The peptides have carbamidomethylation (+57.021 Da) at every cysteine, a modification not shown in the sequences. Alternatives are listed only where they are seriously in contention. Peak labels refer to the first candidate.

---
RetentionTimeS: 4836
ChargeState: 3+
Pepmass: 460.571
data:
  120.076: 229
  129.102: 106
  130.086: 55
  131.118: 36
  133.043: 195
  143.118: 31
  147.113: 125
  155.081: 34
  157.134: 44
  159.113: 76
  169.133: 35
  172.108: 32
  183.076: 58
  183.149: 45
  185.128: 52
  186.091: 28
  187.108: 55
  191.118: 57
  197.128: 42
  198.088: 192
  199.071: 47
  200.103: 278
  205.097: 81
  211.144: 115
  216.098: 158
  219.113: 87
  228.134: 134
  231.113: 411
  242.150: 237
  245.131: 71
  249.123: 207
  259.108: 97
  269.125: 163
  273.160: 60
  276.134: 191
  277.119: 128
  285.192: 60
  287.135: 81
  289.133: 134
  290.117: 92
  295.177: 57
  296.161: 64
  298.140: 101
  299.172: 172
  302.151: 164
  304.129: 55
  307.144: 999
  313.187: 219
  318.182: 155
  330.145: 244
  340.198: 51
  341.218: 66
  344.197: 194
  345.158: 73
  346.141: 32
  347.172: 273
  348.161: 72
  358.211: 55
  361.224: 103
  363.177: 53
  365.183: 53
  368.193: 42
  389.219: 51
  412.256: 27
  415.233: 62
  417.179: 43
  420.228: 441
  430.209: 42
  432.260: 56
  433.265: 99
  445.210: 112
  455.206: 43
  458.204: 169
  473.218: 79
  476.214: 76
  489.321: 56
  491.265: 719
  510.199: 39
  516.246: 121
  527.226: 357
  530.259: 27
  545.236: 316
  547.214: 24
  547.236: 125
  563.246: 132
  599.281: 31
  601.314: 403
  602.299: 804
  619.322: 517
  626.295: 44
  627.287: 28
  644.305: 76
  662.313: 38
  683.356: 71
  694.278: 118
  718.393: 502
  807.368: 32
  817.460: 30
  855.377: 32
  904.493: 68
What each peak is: 147.113 [y1 +K]; 307.144 [y2 +C]; 420.228 [y3 +L]; 491.265 [y4 +A]; 619.322 [y5 +Q]; 718.393 [y6 +V]; 817.460 [y7 +V]; 904.493 [y8 +S]; 277.119 [b2 +EF]; 476.214 [b4 +AQ]; 563.246 [b5 +S]; 662.313 [b6 +V]; 129.102 [y1-H2O]; 130.086 [y1-NH3]; 289.133 [y2-H2O]; 290.117 [y2-NH3]; 602.299 [y5-NH3]; 259.108 [b2-H2O]; 330.145 [b3-H2O]; 458.204 [b4-H2O]; 545.236 [b5-H2O]; 644.305 [b6-H2O]; 249.123 [a2]; 157.134 [internal-AL-CO]; 159.113 [internal-SV-CO]; 172.108 [internal-AQ-CO]; 185.128 [internal-AL]; 187.108 [internal-SV]; 191.118 [internal-FA-CO]; 198.088 [internal-QS-H2O]; 200.103 [internal-AQ]; 216.098 [internal-QS]; 219.113 [internal-FA]; 228.134 [internal-VQ]; 269.125 [internal-AQS-H2O]; 287.135 [internal-AQS]; 299.172 [internal-VQA]; 313.187 [internal-QAL]; 345.158 [internal-ALC]; 347.172 [internal-FAQ]; 412.256 [internal-VQAL]; 473.218 [internal-QALC]; 133.043 [immonium C(cam)]
Interpretation: EFAQSVVQALCK (0.99)
Modifications: only the fixed ones | Chemical formula: C60H98N16O19S | Monoisotopic mass: 1378.6915 Da | Share of listed intensity explained: 62% | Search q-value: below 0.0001 | Neutral mass: 1378.691 Da | Stretches of unproven order: E1-F2, A3-Q4

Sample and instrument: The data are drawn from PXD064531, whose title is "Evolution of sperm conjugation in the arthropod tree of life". Recorded for this sample: organism: Cuerna striata; material: spermatostyles (pooled from several males); extract: SDS-PAGE gel slice, in-gel tryptic digest; fraction: gel slice 2. Proteins were proteolysed with trypsin. These spectra were measured on Orbitrap Fusion Lumos.